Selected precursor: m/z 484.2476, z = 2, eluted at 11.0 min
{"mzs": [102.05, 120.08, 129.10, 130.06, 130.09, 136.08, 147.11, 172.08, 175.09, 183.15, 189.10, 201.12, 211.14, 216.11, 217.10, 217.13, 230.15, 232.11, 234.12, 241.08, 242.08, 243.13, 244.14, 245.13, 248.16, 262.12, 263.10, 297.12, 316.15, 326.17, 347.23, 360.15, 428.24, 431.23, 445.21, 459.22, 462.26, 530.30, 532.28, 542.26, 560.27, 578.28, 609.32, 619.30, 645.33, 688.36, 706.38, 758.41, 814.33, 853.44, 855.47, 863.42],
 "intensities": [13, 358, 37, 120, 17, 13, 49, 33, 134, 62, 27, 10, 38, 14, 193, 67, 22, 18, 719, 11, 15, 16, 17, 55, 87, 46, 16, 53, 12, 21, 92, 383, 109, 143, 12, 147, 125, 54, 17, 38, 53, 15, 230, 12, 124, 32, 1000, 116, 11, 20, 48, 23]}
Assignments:
y1 147.11
y2 248.16
y3 347.23
y4 462.26
y5 609.32
y6 706.38
y7 853.44
b2 262.12
y1-H2O 129.10
y1-NH3 130.09
y2-H2O 230.15
y6-H2O 688.36
a2 234.12
internal-VT 201.12
internal-FP-CO 217.13
internal-FP 245.13
internal-FD 263.10
internal-DVT 316.15
internal-PFD 360.15
internal-PFDV 459.22
internal-PFDVT 560.27
imm. F 120.08
Leading candidate: NFPFDVTK
Estimated probability: 0.99
Modified residues: none | Theoretical neutral mass: 966.4811 Da | Mass error: -0.4 ppm | Explained intensity: 70% | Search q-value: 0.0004 | Measured neutral mass: 966.481 Da

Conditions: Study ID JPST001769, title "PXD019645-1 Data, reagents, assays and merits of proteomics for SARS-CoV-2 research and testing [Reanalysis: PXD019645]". Cleaved with trypsin. Which instrument? Orbitrap Fusion Lumos.